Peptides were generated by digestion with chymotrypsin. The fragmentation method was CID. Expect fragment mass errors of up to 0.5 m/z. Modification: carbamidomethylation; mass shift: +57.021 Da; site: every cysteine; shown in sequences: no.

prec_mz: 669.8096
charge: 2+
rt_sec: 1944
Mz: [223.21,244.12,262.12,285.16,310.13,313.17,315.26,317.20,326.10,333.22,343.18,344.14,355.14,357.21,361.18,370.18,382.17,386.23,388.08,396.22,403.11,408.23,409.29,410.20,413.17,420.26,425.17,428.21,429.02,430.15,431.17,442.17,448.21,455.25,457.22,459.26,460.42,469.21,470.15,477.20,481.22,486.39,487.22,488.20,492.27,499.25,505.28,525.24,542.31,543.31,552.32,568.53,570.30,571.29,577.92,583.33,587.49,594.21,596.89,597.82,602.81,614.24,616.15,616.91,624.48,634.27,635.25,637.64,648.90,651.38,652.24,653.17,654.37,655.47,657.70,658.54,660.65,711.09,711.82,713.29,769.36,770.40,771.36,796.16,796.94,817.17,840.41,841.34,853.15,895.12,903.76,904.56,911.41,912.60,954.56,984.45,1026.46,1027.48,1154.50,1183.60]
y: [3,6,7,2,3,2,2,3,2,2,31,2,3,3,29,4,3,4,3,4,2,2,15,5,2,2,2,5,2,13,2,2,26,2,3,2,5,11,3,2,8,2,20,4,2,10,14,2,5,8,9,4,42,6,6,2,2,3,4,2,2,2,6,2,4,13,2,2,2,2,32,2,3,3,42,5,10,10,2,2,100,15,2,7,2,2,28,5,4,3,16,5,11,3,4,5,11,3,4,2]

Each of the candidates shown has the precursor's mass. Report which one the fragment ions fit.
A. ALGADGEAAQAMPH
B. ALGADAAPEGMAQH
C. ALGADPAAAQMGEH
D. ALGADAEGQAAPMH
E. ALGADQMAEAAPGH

B
Matched b and y fragment ions: 12 for A, 19 for B, 10 for C, 14 for D and 10 for E.

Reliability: confident
Peak labels:
  355.14 y3
  428.21 b5
  429.02 b5 M+1
  469.21 y4-NH3
  470.15 y4-NH3 M+1
  481.22 b6-H2O
  499.25 b6
  525.24 y5-H2O
  542.31 a7
  543.31 y5
  552.32 b7-H2O
  570.30 b7
  571.29 b7 M+1
  577.92 y12^2
  634.27 y13^2
  654.37 y6-H2O
  660.65 precursor-H2O^2
  769.36 y7
  770.40 y7 M+1
  840.41 y8
  841.34 y8 M+1
  911.41 y9
  912.60 y9 M+1
  984.45 b11
  1026.46 y10
  1154.50 y12
  1183.60 b13